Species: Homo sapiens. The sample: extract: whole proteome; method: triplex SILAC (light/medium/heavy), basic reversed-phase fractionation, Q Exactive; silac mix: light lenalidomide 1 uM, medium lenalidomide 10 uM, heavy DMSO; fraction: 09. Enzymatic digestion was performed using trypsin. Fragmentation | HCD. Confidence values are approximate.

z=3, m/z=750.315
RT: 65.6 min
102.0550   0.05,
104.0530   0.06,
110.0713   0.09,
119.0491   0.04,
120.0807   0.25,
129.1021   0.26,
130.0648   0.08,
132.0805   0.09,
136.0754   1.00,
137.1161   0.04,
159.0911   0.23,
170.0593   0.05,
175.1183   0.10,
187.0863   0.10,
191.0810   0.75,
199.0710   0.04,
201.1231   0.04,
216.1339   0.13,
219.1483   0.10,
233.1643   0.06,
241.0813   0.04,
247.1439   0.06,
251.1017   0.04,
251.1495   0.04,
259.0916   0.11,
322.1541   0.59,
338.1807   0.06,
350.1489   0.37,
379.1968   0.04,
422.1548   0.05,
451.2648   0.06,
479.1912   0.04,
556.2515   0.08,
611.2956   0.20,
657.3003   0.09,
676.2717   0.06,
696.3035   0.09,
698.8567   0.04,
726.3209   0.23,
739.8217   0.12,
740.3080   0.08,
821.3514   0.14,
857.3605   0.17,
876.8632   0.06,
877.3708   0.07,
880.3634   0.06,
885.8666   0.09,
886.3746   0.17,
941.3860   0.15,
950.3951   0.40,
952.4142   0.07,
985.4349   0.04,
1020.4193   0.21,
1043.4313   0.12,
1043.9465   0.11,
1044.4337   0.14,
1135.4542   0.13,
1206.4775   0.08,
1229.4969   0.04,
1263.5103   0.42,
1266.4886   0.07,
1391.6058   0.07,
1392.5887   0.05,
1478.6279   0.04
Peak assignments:
102.0550	imm. E
104.0530	imm. M
136.0754	imm. Y
159.0911	imm. W
175.1183	y1
216.1339	int(SK)
241.0813	int(EE-H2O)
251.1017	int(YS)
259.0916	int(EE)
322.1541	a2
338.1807	y2
350.1489	b2
379.1968	int(YSK)
422.1548	int(EEY)
451.2648	y3
479.1912	b3
611.2956	y4
696.3035	y11++
726.3209	y5
739.8217	y12++
821.3514	y13++
857.3605	y6
876.8632	y14-H2O++
877.3708	y14-H2O++ 13C
885.8666	y14++
886.3746	y14++ 13C
941.3860	y15-H2O++
950.3951	y15++
1020.4193	y7
1135.4542	y8
1206.4775	y9
1229.4969	b10
1263.5103	y10
1391.6058	y11
1478.6279	y12
Likeliest peptide: YWEEYSKGADYMDC[Carbamidomethyl]LYR, 0.99
Mods: carbamidomethylation on C14; Bond coverage: 15 of 16; Source protein: Cullin-2 (CUL2, Q13617); Protein's organism: Homo sapiens